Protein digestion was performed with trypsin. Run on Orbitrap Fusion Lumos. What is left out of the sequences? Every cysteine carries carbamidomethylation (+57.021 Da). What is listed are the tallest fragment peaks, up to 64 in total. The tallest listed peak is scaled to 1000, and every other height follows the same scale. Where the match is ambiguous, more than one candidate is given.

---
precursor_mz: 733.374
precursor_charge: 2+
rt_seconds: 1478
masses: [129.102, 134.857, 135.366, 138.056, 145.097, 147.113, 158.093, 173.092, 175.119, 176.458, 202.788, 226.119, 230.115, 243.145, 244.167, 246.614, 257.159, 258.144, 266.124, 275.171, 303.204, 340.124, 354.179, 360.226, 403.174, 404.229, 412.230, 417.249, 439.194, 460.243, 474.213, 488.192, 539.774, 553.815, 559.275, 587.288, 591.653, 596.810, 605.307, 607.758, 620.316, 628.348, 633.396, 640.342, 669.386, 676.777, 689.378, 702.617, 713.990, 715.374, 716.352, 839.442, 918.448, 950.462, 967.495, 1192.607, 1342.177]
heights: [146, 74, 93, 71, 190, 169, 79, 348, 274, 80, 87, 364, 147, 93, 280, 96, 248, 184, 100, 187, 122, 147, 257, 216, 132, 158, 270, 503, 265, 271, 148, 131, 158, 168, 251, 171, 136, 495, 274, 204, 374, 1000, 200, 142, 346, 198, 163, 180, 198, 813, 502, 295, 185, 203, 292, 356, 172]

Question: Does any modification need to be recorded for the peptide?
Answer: No, there is none to report.

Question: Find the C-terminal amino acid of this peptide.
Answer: It is lysine (K).

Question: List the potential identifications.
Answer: TATPQQAQEVHQK
Match confidence: 0.99

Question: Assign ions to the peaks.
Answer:
m/z 129.102: y1-H2O
m/z 145.097: a2
m/z 147.113: y1
m/z 173.092: b2
m/z 257.159: y2-H2O
m/z 258.144: y2-NH3
m/z 275.171: y2
m/z 354.179: internal PQQ
m/z 412.230: y3
m/z 587.288: b11-H2O^2
m/z 596.810: y10^2
m/z 640.342: y5
m/z 839.442: y7
m/z 950.462: y8-NH3
m/z 967.495: y8
m/z 1192.607: y10

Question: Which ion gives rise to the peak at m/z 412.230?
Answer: m/z 412.230 is identified as y3, representing the last 3 residues (HQK), charge 1+.